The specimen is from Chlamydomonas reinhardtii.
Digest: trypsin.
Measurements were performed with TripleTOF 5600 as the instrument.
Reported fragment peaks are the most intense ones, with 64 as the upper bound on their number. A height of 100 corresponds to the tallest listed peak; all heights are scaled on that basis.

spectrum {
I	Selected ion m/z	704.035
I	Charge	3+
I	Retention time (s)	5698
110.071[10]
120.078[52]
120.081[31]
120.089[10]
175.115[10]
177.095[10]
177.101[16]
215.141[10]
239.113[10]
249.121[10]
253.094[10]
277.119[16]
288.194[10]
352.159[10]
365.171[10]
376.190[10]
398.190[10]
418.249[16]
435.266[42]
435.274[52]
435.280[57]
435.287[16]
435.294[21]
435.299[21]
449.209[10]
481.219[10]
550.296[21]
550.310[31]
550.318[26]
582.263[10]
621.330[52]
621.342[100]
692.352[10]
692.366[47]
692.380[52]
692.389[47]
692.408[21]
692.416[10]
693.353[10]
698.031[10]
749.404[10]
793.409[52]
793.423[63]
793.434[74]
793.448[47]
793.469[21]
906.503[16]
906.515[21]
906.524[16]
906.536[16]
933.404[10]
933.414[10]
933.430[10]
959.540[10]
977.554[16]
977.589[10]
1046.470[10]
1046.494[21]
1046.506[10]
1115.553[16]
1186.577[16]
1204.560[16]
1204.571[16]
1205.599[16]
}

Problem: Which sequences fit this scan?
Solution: GFFEVTHDISALTAADFLR
Conf.: 99%

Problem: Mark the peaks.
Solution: y7 (793.423) | y3 (435.274) | y5 (621.330) | y6 (692.366) | Imm-F (120.081) | y4 (550.296) | b9 (1046.494) | a2 (177.101) | y3-17 (418.249) | y8 (906.503) | y9 (977.554) | b11 (1204.560) | Imm-H (110.071) | b3 (352.159) | prec-18^3+ (698.031) | b8 (933.414) | y9-18 (959.540)